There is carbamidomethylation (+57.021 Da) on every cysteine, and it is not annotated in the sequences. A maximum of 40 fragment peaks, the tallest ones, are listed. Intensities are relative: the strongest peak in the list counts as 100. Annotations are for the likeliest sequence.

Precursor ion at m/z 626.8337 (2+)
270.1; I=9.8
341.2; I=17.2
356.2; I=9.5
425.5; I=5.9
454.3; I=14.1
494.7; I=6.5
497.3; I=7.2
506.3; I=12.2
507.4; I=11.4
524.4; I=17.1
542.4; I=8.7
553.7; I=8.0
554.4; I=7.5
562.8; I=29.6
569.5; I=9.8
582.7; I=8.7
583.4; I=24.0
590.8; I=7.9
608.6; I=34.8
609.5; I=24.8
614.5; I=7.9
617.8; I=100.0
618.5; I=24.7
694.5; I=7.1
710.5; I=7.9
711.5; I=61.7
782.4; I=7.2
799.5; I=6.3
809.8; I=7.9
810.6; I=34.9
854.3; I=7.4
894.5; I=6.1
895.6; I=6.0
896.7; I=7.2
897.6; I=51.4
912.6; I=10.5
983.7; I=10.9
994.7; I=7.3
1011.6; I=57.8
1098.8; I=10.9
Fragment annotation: 341.2 -> y3+ +ADK(+8) | 454.3 -> y4+ +L | 583.4 -> y5+ +E | 711.5 -> y6+ +Q | 810.6 -> y7+ +V | 897.6 -> y8+ +S | 1011.6 -> y9+ +N | 506.3 -> y9++ | 562.8 -> y10++ +I | 356.2 -> b4+ | 542.4 -> b6+ +SV | 799.5 -> b8+ +QE | 912.6 -> b9+ +L | 983.7 -> b10+ +A | 1098.8 -> b11+ +D | 694.5 -> y6-NH3+ | 994.7 -> y9-NH3+ | 497.3 -> y9-H2O++ | 425.5 -> b5-H2O+ | 524.4 -> b6-H2O+ | 782.4 -> b8-NH3+ | 894.5 -> b9-H2O+ | 617.8 -> prec-H2O++
Likeliest peptide: AGINSVQELADK(+8)
Probability correct: 99%
Runners-up: none
Mods: a heavy SILAC label on K12
Elemental formula: C46[13C]6H89N13[15N]2O20
Theoretical neutral mass: 1251.6550 Da
Precursor error: -1.7 ppm
Matched intensity: 72%
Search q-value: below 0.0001
From protein: DNA-directed RNA polymerase subunit alpha (rpoA, A6QJ66)
Organism: Staphylococcus aureus
Observed mass: 1251.653 Da
Order not shown by the fragments: A1-G2

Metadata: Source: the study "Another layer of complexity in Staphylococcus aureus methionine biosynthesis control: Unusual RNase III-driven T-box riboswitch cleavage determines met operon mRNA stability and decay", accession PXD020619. Sample: Staphylococcus aureus subsp. aureus str. Newman. Protease: trypsin. Spectra were acquired by CID fragmentation. Fragment masses are of low resolution, good to about 0.5 m/z.